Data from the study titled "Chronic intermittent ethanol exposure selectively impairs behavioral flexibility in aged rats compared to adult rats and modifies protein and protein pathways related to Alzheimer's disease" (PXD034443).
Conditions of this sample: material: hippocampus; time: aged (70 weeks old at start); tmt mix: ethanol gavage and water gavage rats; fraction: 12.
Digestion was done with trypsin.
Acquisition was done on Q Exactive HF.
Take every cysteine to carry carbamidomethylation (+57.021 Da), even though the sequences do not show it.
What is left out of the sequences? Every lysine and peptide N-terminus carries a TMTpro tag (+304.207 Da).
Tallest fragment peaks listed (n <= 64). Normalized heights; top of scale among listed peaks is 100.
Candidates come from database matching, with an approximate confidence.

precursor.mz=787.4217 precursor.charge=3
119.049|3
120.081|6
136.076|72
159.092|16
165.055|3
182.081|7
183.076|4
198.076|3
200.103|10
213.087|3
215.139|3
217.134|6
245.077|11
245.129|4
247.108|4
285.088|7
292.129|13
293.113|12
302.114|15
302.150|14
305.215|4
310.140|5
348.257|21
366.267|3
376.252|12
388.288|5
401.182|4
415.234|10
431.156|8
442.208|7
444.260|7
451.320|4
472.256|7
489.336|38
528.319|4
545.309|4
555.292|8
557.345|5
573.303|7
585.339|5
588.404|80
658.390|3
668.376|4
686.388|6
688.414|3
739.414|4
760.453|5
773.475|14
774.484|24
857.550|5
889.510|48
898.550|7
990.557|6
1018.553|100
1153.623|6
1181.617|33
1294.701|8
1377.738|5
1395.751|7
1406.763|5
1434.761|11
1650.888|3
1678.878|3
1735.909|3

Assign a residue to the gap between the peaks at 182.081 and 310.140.
The observed gap, 128.059, agrees with the residue mass of glutamine (Q), 128.059.

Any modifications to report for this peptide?
The answer is no.

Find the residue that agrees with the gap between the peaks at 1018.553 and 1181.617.
Spacing 163.064 -> tyrosine (Y), residue mass 163.063.

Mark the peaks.
m/z 120.081: Imm-F
m/z 136.076: Imm-Y
m/z 159.092: Imm-W
m/z 182.081: y1
m/z 200.103: internal AQ
m/z 215.139: internal LT
m/z 217.134: internal PF-CO
m/z 245.077: internal DE
m/z 245.129: internal PF
m/z 292.129: y2-H2O
m/z 293.113: y2-NH3
m/z 302.114: internal WD
m/z 302.150: internal GPF
m/z 305.215: tag ion
m/z 310.140: y2
m/z 348.257: a1
m/z 376.252: b1
m/z 401.182: internal VWD
m/z 415.234: internal PFGL
m/z 431.156: internal WDE
m/z 489.336: b2
m/z 528.319: internal PFGLI
m/z 588.404: b3
m/z 774.484: b4
m/z 889.510: b5
m/z 990.557: a6
m/z 1018.553: b6
m/z 1153.623: a7
m/z 1181.617: b7
m/z 1294.701: b8
m/z 1377.738: b9-H2O
m/z 1395.751: b9
m/z 1434.761: b10-H2O
m/z 1678.878: b12-H2O
m/z 1735.909: b13-H2O

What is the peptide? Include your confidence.
AIVWDEYLTGPFGLIAQY 99%

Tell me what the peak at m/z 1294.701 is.
What appears at m/z 1294.701 is b8, namely the first 8 residues (AIVWDEYL), charge 1+.

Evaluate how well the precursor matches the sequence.
The calculated m/z equals 787.4214; accordingly, the error equals +0.3 ppm.

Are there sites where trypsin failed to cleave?
There are none.